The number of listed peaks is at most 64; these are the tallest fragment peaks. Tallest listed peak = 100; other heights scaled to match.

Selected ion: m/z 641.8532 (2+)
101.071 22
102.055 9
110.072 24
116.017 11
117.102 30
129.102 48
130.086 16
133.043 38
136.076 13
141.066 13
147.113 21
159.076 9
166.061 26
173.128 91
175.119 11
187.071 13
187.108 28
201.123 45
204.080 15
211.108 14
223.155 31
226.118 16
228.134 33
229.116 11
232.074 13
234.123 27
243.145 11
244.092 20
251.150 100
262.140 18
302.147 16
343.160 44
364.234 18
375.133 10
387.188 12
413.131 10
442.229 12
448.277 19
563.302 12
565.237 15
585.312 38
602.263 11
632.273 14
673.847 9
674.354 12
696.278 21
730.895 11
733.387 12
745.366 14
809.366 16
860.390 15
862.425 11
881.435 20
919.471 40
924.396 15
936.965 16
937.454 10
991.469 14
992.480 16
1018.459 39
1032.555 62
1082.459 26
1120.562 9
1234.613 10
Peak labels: 101.071: Imm-Q | 110.072: Imm-H | 129.102: y1-H2O | 130.086: y1-NH3 | 147.113: y1 | 223.155: a2 | 251.150: b2 | 364.234: b3 | 448.277: y4 | 563.302: y5 | 585.312: y10++ | 919.471: y8 | 1032.555: y9
Rank 1: LHIDQIDSTLK - 99%
Elemental formula: C56H95N15O19
Backbone bonds with an ion: 6 of 10
Precursor neutral mass: 1281.692 Da
Probable second peptide in the scan: VQDVC[+57.0215]AQGEDILNKEETQNKDK (4+), giving 228.134: b2 | 262.140: y2 | 343.160: b3 | 442.229: b4 | 602.263: b5 | 733.387: y6 | 862.425: y7 | 991.469: y8

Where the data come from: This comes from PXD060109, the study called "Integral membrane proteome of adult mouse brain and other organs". The analysed material came from Mus musculus. Conditions of this sample: genotype: wild type; material: spleen; extract: integral membrane fraction (carbonate-extracted); time: adult. The enzyme used for digestion was trypsin.